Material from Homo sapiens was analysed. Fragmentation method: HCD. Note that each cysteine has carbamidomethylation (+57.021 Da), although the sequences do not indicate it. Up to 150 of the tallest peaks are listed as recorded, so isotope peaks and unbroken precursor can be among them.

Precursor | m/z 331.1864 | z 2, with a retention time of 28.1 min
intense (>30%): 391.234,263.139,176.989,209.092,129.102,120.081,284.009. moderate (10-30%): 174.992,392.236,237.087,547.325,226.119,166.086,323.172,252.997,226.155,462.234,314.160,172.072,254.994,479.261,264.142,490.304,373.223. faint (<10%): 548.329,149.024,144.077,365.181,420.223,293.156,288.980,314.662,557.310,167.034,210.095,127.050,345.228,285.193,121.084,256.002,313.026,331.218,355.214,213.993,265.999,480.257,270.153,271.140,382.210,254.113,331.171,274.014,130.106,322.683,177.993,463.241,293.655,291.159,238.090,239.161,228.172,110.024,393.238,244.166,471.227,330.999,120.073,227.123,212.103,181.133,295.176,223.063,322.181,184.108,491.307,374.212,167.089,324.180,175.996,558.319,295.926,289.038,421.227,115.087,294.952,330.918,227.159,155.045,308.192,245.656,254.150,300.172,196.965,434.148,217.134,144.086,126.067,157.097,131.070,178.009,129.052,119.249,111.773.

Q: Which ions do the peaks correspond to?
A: 120.08 -> Imm-F; 121.08 -> Imm-F isotope; 144.08 -> a2; 155.05 -> b2-NH3; 166.09 -> y1; 167.09 -> y1 isotope; 172.07 -> b2; 245.66 -> y4++; 254.11 -> b3-NH3; 263.14 -> y2; 264.14 -> y2 isotope; 271.14 -> b3; 285.19 -> internal-GVK; 322.18 -> prec-H2O++; 373.22 -> y3-H2O; 374.21 -> y3-NH3; 382.21 -> b4-NH3; 391.23 -> y3; 392.24 -> y3 isotope; 393.24 -> y3 2nd isotope; 479.26 -> b5-NH3; 490.30 -> y4; 491.31 -> y4 isotope; 547.33 -> y5; 548.33 -> y5 isotope

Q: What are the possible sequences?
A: NGVKPF
Est. probability: 0.95

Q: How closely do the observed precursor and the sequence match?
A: Taking 331.1870 as the calculated m/z, the error equals -1.9 ppm.